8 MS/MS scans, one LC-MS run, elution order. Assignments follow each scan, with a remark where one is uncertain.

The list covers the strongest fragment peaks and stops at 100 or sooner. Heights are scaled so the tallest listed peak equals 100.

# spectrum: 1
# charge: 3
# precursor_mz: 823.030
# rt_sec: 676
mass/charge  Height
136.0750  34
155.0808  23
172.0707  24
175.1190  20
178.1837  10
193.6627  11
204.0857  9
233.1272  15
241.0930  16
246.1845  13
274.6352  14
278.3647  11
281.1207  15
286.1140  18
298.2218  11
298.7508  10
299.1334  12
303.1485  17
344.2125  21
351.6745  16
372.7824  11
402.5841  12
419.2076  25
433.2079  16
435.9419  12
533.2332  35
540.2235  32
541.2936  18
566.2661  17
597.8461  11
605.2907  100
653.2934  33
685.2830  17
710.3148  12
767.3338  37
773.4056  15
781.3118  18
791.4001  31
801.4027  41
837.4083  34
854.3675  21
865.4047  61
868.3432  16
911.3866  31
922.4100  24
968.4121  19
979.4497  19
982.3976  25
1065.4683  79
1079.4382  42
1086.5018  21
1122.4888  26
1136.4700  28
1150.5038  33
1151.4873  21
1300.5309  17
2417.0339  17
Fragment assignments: no ion series assigned
Candidate sequences: no peptide assigned

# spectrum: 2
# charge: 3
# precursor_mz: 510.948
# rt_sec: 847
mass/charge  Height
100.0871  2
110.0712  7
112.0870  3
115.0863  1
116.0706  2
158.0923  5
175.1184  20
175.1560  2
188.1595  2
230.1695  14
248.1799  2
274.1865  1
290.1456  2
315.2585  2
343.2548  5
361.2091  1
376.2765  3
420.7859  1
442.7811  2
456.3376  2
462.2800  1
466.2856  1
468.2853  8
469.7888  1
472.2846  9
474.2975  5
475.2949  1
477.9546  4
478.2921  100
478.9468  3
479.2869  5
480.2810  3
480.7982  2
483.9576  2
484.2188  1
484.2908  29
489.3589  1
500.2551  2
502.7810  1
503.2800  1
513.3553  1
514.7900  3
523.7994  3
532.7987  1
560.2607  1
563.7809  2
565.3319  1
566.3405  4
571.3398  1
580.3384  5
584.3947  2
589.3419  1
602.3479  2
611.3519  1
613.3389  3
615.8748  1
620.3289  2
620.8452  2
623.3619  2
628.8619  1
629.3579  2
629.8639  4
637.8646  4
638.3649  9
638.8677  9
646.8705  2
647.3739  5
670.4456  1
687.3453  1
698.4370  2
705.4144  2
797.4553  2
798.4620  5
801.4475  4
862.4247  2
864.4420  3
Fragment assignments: no ion series assigned
Candidate sequences: no reliable match

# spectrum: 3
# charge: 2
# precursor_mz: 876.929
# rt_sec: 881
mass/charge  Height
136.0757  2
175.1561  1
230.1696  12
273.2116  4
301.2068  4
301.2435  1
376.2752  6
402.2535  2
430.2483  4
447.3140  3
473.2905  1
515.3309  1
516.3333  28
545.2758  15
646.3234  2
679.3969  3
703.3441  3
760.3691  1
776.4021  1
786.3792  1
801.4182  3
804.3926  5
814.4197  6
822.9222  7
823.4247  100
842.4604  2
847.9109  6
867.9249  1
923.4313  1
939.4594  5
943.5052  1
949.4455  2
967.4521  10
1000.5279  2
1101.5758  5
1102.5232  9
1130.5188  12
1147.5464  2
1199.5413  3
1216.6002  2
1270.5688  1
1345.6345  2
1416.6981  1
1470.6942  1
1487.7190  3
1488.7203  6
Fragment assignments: no ion series assigned
Candidate sequences: unknown

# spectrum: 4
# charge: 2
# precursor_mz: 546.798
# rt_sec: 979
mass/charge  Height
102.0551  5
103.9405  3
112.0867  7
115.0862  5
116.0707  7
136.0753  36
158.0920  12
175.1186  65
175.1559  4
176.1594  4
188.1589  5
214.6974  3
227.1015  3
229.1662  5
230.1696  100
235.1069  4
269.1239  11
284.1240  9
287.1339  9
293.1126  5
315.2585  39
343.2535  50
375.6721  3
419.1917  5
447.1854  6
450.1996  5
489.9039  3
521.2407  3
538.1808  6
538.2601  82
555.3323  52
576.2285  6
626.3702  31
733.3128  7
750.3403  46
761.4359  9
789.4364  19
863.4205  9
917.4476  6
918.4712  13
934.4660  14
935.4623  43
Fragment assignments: no ion series assigned
Candidate sequences: unassigned

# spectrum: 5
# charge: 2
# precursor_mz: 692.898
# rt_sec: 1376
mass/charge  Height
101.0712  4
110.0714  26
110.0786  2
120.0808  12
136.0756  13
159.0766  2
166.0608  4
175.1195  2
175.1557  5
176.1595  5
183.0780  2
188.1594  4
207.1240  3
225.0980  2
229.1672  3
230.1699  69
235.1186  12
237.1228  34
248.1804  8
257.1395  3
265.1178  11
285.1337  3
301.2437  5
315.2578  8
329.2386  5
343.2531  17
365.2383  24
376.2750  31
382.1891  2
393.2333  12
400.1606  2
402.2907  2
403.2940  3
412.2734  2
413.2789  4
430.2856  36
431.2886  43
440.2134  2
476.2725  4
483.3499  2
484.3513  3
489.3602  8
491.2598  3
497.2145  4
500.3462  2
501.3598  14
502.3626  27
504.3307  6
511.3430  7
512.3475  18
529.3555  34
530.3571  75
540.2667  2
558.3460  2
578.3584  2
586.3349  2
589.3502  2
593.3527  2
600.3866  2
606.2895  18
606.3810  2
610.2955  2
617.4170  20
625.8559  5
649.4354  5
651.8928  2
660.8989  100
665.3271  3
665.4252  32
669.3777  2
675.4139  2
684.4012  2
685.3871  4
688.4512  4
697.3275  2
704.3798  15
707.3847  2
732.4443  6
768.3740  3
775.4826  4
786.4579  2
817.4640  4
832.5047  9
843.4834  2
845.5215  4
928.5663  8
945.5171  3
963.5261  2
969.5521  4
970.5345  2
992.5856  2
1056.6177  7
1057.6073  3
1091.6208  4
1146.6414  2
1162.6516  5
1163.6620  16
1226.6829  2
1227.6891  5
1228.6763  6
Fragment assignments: {"y1": 376.28, "y2": 504.33, "y3": 617.42, "y4": 732.44, "y5": 845.52, "b1": 393.23, "b2": 540.27, "b4": 768.37, "y3-NH3": 600.39, "y6-CH4SO": 928.57, "b2-CH4SO": 476.27, "b3-CH4SO": 589.35, "b4-CH4SO": 704.38, "b5-CH4SO": 817.46, "b6-CH4SO": 945.52, "a1": 365.24, "parent-CH4SO 2+": 660.90, "imm Q": 101.07, "imm Y": 136.08, "tag ion": 230.17}
Candidate sequences:
* [TMT6plex]-YM[Oxidation]LDLQK[TMT6plex] - 0.85
* another sequence or form - 0.15
Monoisotopic mass: 1383.7838 Da; Explained intensity: 34%; Bonds covered: 6 of 6

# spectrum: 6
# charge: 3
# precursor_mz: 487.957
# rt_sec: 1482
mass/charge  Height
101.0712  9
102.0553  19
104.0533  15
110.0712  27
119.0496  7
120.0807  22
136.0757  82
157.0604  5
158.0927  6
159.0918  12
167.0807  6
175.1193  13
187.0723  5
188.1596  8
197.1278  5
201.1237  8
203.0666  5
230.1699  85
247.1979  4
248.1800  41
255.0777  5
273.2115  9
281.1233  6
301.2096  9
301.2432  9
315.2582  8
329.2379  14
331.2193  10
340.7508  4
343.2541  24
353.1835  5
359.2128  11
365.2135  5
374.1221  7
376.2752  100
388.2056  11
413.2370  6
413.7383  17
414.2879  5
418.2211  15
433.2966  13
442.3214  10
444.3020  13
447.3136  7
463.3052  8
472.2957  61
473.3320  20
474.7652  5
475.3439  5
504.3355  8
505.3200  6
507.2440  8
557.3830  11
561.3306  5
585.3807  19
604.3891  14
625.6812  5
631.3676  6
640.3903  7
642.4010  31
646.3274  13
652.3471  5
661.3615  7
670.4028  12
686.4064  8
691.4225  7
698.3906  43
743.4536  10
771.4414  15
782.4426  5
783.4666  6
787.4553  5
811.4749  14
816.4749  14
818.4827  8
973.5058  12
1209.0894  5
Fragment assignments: {"y1": 376.28, "y3": 604.39, "y4": 691.42, "b1": 343.25, "b2": 472.30, "b3": 585.38, "b4": 642.40, "b5": 771.44, "b7": 973.51, "a1": 315.26, "a2": 444.30, "a3": 557.38, "a5": 743.45, "imm E": 102.06, "tag ion": 230.17}
Candidate sequences:
* [TMT6plex]-IELGESDLK[TMT6plex] - 0.98
Monoisotopic mass: 1460.8492 Da; Explained intensity: 39%; Bonds covered: 8 of 8

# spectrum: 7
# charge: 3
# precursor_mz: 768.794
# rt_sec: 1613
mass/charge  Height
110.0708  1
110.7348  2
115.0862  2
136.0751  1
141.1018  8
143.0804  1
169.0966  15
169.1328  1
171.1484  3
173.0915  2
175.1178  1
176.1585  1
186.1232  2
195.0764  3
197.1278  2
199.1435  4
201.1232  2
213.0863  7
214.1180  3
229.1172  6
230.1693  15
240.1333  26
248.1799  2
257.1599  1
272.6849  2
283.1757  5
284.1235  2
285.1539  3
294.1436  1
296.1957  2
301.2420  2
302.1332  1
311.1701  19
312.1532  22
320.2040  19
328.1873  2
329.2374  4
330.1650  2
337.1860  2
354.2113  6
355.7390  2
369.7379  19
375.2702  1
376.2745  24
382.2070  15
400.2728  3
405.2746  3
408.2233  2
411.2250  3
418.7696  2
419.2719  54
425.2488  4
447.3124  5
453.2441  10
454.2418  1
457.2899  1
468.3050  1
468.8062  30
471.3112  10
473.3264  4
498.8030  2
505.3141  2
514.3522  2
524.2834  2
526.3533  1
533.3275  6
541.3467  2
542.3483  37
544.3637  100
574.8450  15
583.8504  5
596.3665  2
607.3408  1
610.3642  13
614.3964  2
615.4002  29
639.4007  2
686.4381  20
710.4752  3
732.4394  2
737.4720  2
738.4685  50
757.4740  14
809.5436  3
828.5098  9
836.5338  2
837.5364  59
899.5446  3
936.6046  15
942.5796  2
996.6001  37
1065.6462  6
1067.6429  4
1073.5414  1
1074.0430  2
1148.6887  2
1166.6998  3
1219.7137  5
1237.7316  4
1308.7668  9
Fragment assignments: no ion series assigned
Candidate sequences: unknown

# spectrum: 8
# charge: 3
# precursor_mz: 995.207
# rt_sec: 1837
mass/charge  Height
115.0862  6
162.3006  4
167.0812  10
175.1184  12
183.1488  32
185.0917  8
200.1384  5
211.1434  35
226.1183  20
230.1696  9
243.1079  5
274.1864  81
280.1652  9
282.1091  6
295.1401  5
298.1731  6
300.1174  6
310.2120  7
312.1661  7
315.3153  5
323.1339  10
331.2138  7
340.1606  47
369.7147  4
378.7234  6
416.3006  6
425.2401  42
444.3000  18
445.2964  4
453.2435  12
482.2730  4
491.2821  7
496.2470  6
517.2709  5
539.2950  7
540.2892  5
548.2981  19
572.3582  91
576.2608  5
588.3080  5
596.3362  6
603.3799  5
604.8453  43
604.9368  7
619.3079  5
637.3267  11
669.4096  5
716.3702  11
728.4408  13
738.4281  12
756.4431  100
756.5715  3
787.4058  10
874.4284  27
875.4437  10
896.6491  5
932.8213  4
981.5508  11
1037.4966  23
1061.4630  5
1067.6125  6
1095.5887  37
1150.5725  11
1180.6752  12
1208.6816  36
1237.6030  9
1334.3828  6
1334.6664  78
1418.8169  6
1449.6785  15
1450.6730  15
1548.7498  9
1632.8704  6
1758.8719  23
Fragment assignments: no ion series assigned
Candidate sequences: unidentified

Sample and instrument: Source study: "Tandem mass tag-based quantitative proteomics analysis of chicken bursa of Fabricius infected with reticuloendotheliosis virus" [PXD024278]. Sample source (organism): Gallus gallus. The study examines how reticuloendotheliosis virus infection changes the proteome of the chicken bursa of Fabricius over time. Uninfected control chickens were compared with chickens 7, 14, 21 and 28 days after intraperitoneal infection, three chickens per group, using TMT labelling with all groups pooled in each multiplexed set. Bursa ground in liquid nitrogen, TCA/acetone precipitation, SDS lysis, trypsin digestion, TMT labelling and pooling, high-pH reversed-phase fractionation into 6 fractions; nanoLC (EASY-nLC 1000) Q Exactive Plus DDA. The digestion used trypsin. Mass spectrometer Q Exactive Plus, fragmentation HCD.